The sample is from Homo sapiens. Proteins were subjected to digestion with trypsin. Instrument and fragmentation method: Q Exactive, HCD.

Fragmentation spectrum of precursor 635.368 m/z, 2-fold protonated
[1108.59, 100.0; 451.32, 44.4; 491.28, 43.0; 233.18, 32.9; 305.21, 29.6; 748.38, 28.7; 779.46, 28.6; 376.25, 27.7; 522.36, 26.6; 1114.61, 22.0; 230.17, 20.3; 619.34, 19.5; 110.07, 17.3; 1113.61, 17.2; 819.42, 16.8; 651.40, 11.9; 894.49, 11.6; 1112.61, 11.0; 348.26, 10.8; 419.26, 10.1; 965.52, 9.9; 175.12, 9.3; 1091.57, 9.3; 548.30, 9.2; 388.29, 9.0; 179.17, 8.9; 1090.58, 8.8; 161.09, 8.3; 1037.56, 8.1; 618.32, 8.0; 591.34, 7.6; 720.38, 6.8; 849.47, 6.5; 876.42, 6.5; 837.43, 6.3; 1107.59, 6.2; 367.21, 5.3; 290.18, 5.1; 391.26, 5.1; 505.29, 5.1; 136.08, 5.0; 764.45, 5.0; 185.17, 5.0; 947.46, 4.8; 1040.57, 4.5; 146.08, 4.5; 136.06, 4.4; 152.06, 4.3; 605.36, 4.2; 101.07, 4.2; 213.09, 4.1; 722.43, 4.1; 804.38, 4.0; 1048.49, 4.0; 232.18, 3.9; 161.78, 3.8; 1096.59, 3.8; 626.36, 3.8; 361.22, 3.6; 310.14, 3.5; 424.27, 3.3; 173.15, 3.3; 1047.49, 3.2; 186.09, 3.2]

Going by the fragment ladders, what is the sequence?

The precursor m/z of 635.368 at charge 2+ translates to a neutral mass of 1268.721 Da.

y ions in order from the C-terminus, measured from water plus a proton (19.018):
y1 451.32: +432.30 = K(+304.21)
y2 522.36: +71.04 = A
y3 651.40: +129.04 = E
y4 722.43: +71.03 = A
y5 779.46: +57.03 = G
y6 894.49: +115.03 = D
Final y -> MH+: 375.24 = A with the terminal +304.21

For the b series, read from the N-terminus and start from a proton (1.007):
b1 376.25: +375.24 = A with the terminal +304.21
b2 491.28: +115.03 = D
b3 548.30: +57.02 = G
b4 619.34: +71.04 = A
b5 748.38: +129.04 = E
b6 819.42: +71.04 = A
Step from the final b ion to the whole peptide (MH+ - H2O): 432.30 = K(+304.21)

The match is the peptide (tmtpro)-ADGAEAK(tmtpro). Its calculated mass is 1268.722 Da.

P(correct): 0.99
Interpreted peaks:
451.32 y1+
491.28 b2+
305.21 tag ion
748.38 b5+
779.46 y5+
376.25 b1+
522.36 y2+
619.34 b4+
819.42 b6+
651.40 y3+
894.49 y6+
348.26 a1+
548.30 b3+
591.34 a4+
720.38 a5+
722.43 y4+
626.36 precursor-H2O++